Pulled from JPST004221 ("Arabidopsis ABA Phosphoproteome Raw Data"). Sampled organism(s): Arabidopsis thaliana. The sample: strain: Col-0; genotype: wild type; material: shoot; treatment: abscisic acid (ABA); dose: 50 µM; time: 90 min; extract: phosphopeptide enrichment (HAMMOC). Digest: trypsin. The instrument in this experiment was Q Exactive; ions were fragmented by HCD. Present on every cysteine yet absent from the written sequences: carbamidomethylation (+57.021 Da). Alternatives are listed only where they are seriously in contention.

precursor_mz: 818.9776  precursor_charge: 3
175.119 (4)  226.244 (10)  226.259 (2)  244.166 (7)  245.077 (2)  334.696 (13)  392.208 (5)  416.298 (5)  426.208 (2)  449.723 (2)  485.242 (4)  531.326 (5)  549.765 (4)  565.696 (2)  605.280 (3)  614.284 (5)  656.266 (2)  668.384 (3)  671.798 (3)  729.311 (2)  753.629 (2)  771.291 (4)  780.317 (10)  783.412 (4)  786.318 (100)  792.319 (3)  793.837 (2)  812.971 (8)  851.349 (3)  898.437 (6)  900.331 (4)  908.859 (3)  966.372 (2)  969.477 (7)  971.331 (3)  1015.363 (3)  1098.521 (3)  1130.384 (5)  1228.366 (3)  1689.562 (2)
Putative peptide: REAS[Phospho]DDDEDDEEADDHDKLR
Confidence in the match: high
Calculated mass: 2453.9092 Da; Mass error: +0.7 ppm; Intensity explained: 87%; Bond coverage: 15 of 19; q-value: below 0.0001; Observed mass: 2453.911 Da
Marked peaks: y1 = 175.119; y3 = 416.298; y4 = 531.326; y5 = 668.384; y5^2 = 334.696; y6 = 783.412; y6^2 = 392.208; y7 = 898.437; y7^2 = 449.723; y8 = 969.477; y8^2 = 485.242; y9 = 1098.521; y9^2 = 549.765; y10^2 = 614.284; y11^2 = 671.798; y12^2 = 729.311; y13^2 = 793.837; y14^2 = 851.349; y15^2 = 908.859; y16^2 = 966.372; b10 = 1228.366; y10-18^2 = 605.280; b4-98 = 426.208; b6-98 = 656.266; b7-98 = 771.291; b8-98 = 900.331; b9-98 = 1015.363; b10-98 = 1130.384; b10-98^2 = 565.696; b15-98 = 1689.562; b17-98^2 = 971.331; precursor-98^3 = 786.318; precursor-18^3 = 812.971; DE internal = 245.077